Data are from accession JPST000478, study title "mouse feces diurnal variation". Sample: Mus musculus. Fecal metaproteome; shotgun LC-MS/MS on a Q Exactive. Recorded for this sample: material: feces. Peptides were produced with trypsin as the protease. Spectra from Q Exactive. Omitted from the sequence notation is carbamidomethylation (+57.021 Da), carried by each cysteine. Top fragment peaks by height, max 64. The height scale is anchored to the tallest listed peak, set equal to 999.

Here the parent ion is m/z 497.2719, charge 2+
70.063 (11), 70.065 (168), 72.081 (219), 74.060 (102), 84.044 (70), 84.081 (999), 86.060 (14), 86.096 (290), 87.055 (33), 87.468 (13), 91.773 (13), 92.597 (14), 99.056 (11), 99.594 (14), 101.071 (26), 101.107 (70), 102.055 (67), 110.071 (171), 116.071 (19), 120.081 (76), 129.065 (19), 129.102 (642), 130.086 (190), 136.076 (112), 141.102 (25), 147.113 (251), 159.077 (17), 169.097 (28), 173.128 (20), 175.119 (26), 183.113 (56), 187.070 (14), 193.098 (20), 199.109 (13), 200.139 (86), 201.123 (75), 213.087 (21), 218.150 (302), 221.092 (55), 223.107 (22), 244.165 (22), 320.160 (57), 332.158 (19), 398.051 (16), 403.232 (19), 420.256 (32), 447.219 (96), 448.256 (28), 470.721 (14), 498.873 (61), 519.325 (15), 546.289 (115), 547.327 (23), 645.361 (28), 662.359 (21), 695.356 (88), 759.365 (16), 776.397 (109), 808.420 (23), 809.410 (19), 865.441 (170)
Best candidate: KGYVVGGDAK
How sure: firm
Mods: none
Theoretical neutral mass: 992.5291 Da
Precursor mass error: +0.2 ppm
Matched intensity: 68%
Bonds covered: 7 of 9
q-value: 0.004
Protein match: Pentraxin family member (Mptx2, D3YYJ7)
Protein positions: 140-149
Species: Mus musculus
Observed mass: 992.529 Da
Residues whose order the peaks leave open: G6-D8
Interpreted peaks: y1 147.113, y2 218.150, y5 447.219, y6 546.289, y7 645.361, y8 808.420, y9 865.441, b4 448.256, b5 547.327, b8 776.397, y1-H2O 129.102, y1-NH3 130.086, y2-H2O 200.139, y2-NH3 201.123, b2-NH3 169.097, b3-NH3 332.158, b8-NH3 759.365, a1 101.107, a5 519.325, internal GYV 320.160, imm. V 72.081, imm. K-NH3 84.081, imm. Y 136.076